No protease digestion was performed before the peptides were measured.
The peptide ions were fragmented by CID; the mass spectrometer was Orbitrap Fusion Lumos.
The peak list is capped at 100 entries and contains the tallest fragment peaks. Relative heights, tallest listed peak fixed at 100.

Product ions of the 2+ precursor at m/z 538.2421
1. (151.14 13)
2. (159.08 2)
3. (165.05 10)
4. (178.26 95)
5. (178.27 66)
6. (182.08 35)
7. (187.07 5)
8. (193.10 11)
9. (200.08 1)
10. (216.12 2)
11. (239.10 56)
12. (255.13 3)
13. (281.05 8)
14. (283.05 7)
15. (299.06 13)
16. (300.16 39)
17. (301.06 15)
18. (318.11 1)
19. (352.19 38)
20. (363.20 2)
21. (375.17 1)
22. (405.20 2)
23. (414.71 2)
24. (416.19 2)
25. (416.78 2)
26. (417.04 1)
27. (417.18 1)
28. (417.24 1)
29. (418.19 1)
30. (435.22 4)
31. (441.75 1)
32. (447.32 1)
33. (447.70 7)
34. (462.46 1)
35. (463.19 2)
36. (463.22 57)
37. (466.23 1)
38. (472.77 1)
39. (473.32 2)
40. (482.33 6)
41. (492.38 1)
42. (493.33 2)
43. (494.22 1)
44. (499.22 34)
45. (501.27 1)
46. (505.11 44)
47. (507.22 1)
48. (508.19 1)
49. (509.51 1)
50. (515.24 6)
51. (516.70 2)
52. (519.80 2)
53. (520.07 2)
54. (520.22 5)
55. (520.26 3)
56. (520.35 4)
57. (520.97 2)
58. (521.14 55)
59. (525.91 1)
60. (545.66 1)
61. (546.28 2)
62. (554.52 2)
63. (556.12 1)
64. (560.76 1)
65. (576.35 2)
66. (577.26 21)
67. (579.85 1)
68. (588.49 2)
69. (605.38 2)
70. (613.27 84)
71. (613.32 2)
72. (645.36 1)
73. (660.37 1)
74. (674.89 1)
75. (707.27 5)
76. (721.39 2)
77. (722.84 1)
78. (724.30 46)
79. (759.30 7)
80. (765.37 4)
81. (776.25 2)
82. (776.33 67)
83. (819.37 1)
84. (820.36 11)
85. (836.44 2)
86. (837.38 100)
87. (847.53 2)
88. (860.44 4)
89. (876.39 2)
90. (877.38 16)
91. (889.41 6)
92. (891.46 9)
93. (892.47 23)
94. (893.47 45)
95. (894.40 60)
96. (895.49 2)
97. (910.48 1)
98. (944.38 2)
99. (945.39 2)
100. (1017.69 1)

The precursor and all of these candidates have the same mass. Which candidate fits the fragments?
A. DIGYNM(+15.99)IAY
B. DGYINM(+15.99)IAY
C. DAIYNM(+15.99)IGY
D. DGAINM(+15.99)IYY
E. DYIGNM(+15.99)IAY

C fits best. Compare the matched b and y ions: 2 for A, 2 for B, 14 for C, 2 for D and 2 for E.

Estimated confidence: confident
Peak identities: a2 at 159.08 | y1 at 182.08 | b2 at 187.07 | y2 at 239.10 | b3 at 300.16 | y3 at 352.19 | NM(+15.99)I internal at 375.17 | a4 at 435.22 | b4 at 463.22 | y4 at 499.22 | b5 at 577.26 | y5 at 613.27 | b6-NH3 at 707.27 | b6 at 724.30 | y6-NH3 at 759.30 | y6 at 776.33 | b7-H2O at 819.37 | b7-NH3 at 820.36 | b7 at 837.38 | b8-H2O at 876.39 | b8-NH3 at 877.38 | y7 at 889.41 | b8 at 894.40